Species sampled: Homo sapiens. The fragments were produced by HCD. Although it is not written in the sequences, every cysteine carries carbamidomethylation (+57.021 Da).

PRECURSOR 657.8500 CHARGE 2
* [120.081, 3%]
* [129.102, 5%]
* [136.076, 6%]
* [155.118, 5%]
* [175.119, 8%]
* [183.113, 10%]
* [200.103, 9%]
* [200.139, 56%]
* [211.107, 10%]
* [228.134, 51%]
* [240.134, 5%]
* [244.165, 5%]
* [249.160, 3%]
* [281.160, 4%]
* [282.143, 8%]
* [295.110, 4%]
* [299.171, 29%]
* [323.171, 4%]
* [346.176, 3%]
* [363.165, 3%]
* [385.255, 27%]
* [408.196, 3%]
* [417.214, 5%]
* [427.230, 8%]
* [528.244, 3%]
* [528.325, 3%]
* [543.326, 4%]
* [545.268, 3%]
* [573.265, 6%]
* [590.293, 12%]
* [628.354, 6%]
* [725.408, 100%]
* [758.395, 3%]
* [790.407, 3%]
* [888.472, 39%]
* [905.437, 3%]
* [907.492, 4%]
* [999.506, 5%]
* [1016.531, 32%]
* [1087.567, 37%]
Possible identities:
1) NLAQYPGWPLR, probability 0.99
Modified residues: none | Formula: C62H91N17O15 | Monoisotopic mass: 1313.6881 Da | Source protein: Ubiquitin-like modifier-activating enzyme ATG7 (ATG7, O95352) | Protein positions: 236-246 | Taxon: Homo sapiens | Precursor neutral mass: 1313.685 Da
Marked peaks: 136.076 [Imm-Y] | 175.119 [y1] | 200.103 [int. AQ] | 200.139 [a2] | 211.107 [b2-NH3] | 228.134 [b2] | 281.160 [b3-H2O] | 282.143 [b3-NH3] | 299.171 [b3] | 363.165 [int. AQY] | 385.255 [y3] | 427.230 [b4] | 573.265 [b5-NH3] | 590.293 [b5] | 628.354 [y5] | 725.408 [y6] | 888.472 [y7] | 999.506 [y8-NH3] | 1016.531 [y8] | 1087.567 [y9]